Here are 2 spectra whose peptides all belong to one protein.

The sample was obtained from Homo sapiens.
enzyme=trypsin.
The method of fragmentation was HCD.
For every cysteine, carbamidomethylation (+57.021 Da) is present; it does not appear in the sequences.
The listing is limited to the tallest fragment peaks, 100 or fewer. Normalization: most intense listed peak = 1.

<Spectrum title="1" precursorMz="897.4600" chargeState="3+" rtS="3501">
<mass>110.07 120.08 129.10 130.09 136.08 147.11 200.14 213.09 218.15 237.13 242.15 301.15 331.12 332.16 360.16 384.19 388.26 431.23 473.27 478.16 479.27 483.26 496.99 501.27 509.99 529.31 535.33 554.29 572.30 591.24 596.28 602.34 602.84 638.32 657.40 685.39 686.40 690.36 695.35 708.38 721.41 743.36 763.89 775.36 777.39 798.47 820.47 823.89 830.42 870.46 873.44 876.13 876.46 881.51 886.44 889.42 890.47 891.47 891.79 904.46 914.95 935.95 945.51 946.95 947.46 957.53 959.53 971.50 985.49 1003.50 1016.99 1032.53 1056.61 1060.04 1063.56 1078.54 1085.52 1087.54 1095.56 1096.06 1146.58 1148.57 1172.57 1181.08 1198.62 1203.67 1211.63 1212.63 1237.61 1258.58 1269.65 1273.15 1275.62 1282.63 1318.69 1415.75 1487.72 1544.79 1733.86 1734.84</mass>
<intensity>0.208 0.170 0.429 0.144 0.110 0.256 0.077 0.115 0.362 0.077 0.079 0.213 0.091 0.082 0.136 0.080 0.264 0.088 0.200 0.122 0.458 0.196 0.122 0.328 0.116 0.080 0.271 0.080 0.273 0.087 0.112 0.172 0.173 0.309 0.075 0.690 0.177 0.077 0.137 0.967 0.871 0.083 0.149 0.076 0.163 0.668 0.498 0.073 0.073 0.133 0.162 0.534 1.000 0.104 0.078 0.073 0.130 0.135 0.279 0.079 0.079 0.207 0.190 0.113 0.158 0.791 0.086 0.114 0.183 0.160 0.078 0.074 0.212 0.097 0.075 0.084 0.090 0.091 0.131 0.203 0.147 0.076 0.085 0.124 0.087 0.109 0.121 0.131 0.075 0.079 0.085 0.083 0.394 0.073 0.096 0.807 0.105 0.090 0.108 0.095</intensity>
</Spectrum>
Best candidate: KGDTVALLM[Oxidation]SNEPDFVHVWFGLAK
How sure: 99%
Ion assignments: 147.11 is y1+, 218.15 is y2+, 388.26 is y4+, 535.33 is y5+, 721.41 is y6+, 820.47 is y7+, 957.53 is y8+, 479.27 is y8++, 1056.61 is y9+, 1203.67 is y10+, 602.34 is y10++, 1318.69 is y11+, 1415.75 is y12+, 708.38 is y12++, 1544.79 is y13+, 873.44 is y15++, 946.95 is y16++, 1003.50 is y17++, 1060.04 is y18++, 1095.56 is y19++, 301.15 is b3+, 501.27 is b5+, 572.30 is b6+, 685.39 is b7+, 798.47 is b8+, 945.51 is b9+, 1146.58 is b11+, 1275.62 is b12+, 638.32 is b12++, 1487.72 is b14+, 1733.86 is b16+, 935.95 is b17++, 985.49 is b18++, 1078.54 is b19++, 129.10 is y1-H2O+, 130.09 is y1-NH3+, 200.14 is y2-H2O+, 763.89 is y13-H2O++, 971.50 is y17-CH4SO++, 1063.56 is y19-CH4SO++, 384.19 is b4-H2O+, 483.26 is b5-H2O+, 554.29 is b6-H2O+, 1211.63 is b12-CH4SO+, 657.40 is a7+, 876.13 is precursor-CH4SO+++, 891.47 is precursor-H2O+++, 891.79 is precursor-NH3+++, 213.09 is internal PD, 237.13 is internal VH, 242.15 is internal GLA, 331.12 is internal SNE, 360.16 is internal PDF, 478.16 is internal M[Oxidation]SNE, 596.28 is internal PDFVH, 695.35 is internal PDFVHV, 110.07 is imm(H), 120.08 is imm(F), 602.84 is y10++ isotope, 876.46 is precursor-CH4SO+++ isotope, 947.46 is y16++ isotope, 1096.06 is y19++ isotope, 1212.63 is b12-CH4SO+ isotope

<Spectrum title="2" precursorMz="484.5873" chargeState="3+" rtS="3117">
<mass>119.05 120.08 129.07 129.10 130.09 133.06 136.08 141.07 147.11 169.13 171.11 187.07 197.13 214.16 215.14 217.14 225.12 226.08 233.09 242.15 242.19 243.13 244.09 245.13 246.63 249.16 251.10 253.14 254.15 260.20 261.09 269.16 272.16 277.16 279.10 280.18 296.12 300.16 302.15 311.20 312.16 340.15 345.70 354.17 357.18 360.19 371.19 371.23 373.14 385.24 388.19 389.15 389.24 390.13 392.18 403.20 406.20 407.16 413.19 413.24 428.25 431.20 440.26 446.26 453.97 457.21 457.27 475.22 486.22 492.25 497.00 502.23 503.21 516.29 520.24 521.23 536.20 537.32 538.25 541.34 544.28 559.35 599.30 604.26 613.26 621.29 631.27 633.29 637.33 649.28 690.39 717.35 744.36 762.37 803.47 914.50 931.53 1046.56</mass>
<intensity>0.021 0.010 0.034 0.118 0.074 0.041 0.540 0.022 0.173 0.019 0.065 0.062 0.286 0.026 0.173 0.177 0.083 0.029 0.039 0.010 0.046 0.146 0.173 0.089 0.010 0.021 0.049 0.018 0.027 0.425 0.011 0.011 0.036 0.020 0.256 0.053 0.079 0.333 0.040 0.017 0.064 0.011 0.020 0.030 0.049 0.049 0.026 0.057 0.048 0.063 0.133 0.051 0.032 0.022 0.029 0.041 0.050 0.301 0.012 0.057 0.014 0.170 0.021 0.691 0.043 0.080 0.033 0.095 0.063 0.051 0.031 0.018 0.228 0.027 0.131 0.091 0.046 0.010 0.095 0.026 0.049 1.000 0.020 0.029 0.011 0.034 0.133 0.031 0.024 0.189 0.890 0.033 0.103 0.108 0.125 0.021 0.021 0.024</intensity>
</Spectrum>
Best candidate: ELYDQIMLGEIK
How sure: 99%
Ion assignments: 147.11 is y1+, 260.20 is y2+, 389.24 is y3+, 446.26 is y4+, 559.35 is y5+, 280.18 is y5++, 690.39 is y6+, 345.70 is y6++, 803.47 is y7+, 931.53 is y8+, 1046.56 is y9+, 243.13 is b2+, 406.20 is b3+, 649.28 is b5+, 762.37 is b6+, 129.10 is y1-H2O+, 130.09 is y1-NH3+, 242.19 is y2-H2O+, 371.23 is y3-H2O+, 428.25 is y4-H2O+, 541.34 is y5-H2O+, 914.50 is y8-NH3+, 457.27 is y8-H2O++, 225.12 is b2-H2O+, 388.19 is b3-H2O+, 503.21 is b4-H2O+, 631.27 is b5-H2O+, 744.36 is b6-H2O+, 215.14 is a2+, 171.11 is internal LG, 187.07 is internal GE, 214.16 is internal QI-CO, 217.14 is internal IM-CO, 242.15 is internal QI, 244.09 is internal DQ, 245.13 is internal IM, 249.16 is internal LY-CO, 251.10 is internal YD-CO, 277.16 is internal LY, 279.10 is internal YD, 300.16 is internal LGE, 302.15 is internal MLG, 357.18 is internal DQI, 392.18 is internal LYD, 407.16 is internal YDQ, 413.24 is internal LGEI, 431.20 is internal MLGE, 520.24 is internal LYDQ, 136.08 is imm(Y)

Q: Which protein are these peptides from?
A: Long-chain fatty acid transport protein 6 (SLC27A6, Q9Y2P4).

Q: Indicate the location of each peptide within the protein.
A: KGDTVALLMSNEPDFVHVWFGLAK (104-127), ELYDQIMLGEIK (607-618).

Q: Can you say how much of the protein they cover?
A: A total of 36 of 619 residues (6%).